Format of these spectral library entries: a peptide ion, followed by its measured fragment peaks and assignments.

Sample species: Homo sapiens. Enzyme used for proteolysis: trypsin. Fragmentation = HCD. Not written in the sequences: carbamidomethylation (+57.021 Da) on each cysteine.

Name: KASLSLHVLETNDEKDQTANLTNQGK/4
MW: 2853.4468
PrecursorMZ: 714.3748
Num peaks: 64
110.072 30 H immonium
129.103 74 y1-18
133.087 11
200.140 12 b2
203.119 12
204.136 13 y2
267.118 64
295.112 82
344.199 14
355.223 11
360.707 17 b7-17(2+)
369.221 90 b7(2+)
404.758 13
408.197 100
410.241 16 b8-17(2+)
418.757 34 b8(2+)
446.238 21 y4
475.298 18 b9(2+)
478.304 11
479.236 19
486.288 12
539.820 21 b10(2+)
547.285 33 y5
550.278 11
565.338 16
600.378 23 b6
660.371 17 y6
678.425 13
682.909 15
688.688 11
704.879 16 b13(2+)
705.384 18 b13(2+) M+1
705.613 16
705.869 14
709.873 12 precursor-18(4+)
710.119 19 precursor-17(4+)
710.366 42 precursor-17(4+) M+1
710.617 49 precursor-17(4+) M+2
723.864 11 y13(2+)
724.367 15 y13(2+) M+1
737.434 47 b7
765.453 39
774.412 30 y7
836.495 11 b8
845.455 19 y8
878.541 35
885.786 11 y24(3+)
888.926 21 y16(2+)
889.425 27 y16(2+) M+1
909.454 19 y25(3+)
944.442 13 y17-18(2+)
946.498 23 y9
949.578 62 b9
951.578 13
953.446 24 y17(2+)
1001.480 13 y18-17(2+)
1009.996 44 y18(2+)
1010.483 47
1020.615 90
1059.530 12 y19(2+)
1060.020 19
1133.700 49
1189.592 12 y11
1190.596 13 y11 M+1
Estimated probability: 0.99

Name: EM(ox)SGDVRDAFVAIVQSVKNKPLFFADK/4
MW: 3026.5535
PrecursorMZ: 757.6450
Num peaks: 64
120.081 51 F immonium
129.101 15 y1-18
147.112 12 y1
167.081 17
185.091 15
195.076 14
196.060 30
213.087 19 b2-64
217.081 9
259.075 30 b2-18
262.141 11 y2
277.084 23 b2
333.177 14 y3
444.680 9 b8-18(2+)
480.200 14 b9-18(2+)
518.160 11 b5-18
602.690 12
603.274 14 b11-18(2+)
648.297 11
697.407 12 y12(2+)
697.909 15 y12(2+) M+1
737.407 17
737.667 11
741.913 14
742.160 13
748.905 10
753.159 17
753.395 35 precursor-17(4+)
753.642 31 precursor-17(4+) M+1
753.910 13
755.986 14
761.424 27 y13(2+)
761.928 29 y13(2+) M+1
762.440 9
810.959 41 y14(2+)
831.471 20 y22(3+)
832.157 15
837.452 29 y7
838.476 11
867.505 44 y15(2+)
868.528 15
869.820 10 y23(3+)
870.169 9
888.847 14
889.149 20
903.020 73 y16(2+)
903.519 100 y16(2+) M+1
904.535 12
912.157 19
917.831 72 y25(3+)
937.047 9
952.550 29 y17(2+)
953.084 14
959.390 32 b9-18
960.414 15
967.200 14
1026.625 10
1079.613 9
1106.456 33 b10-18
1107.496 17
1124.501 9
1276.602 14
1390.707 9
1393.848 10
Estimated probability: 0.99